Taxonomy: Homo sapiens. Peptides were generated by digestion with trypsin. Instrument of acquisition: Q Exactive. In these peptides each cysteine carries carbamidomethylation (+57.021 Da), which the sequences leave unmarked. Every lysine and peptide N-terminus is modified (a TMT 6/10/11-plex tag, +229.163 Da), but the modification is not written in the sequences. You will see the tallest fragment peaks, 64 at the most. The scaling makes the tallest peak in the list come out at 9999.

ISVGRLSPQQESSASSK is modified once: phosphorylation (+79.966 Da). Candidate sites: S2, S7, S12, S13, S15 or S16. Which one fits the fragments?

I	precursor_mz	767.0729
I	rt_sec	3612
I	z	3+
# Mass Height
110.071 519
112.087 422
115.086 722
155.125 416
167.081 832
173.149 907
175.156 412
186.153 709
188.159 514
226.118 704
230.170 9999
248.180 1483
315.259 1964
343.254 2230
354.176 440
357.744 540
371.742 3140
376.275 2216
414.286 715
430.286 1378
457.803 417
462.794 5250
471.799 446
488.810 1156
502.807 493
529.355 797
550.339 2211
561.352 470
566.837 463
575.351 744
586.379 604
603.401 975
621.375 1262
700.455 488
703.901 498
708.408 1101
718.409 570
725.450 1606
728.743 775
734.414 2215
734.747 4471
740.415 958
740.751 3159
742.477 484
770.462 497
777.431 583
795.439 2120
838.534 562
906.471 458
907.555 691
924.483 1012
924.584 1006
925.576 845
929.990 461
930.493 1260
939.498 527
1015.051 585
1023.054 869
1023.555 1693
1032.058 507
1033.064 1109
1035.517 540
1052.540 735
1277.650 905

With the modification at S7, the peptide reads ISVGRLS[Phospho]PQQESSASSK. A modification at S7 accounts for b5(2+) at 371.742, b2 at 430.286 and b3 at 529.355, whereas one at S2 does not. Compatible with y6 at 795.439, y7 at 924.483 and y10 at 1277.650: S7. Not compatible: S12. The evidence from y5 at 708.408, y6 at 795.439 and y7 at 924.483 fits S7 and not S13.

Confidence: 0.99
Annotated peaks:
m/z 230.170: tag ion
m/z 462.794: b7-H3PO4(2+)
m/z 734.747: p-H3PO4(3+)+i
m/z 371.742: b5(2+)
m/z 343.254: b1
m/z 376.275: y1
m/z 734.414: p-H3PO4(3+)
m/z 550.339: y3
m/z 795.439: y6
m/z 315.259: a1
m/z 725.450: b5-NH3
m/z 430.286: b2
m/z 621.375: y4
m/z 708.408: y5
m/z 924.483: y7
m/z 924.584: b7-H3PO4
m/z 1277.650: y10
m/z 529.355: b3
m/z 575.351: b9-H3PO4(2+)
m/z 1052.540: y8
m/z 226.118: PQ internal
m/z 586.379: b4
m/z 777.431: y6-H2O
m/z 838.534: b6-NH3
m/z 1035.517: y8-NH3
m/z 703.901: b11-H3PO4(2+)
m/z 742.477: b5
m/z 929.990: y16-H3PO4(2+)
m/z 906.471: y7-H2O
m/z 354.176: PQQ internal
m/z 112.087: imm(R-NH3)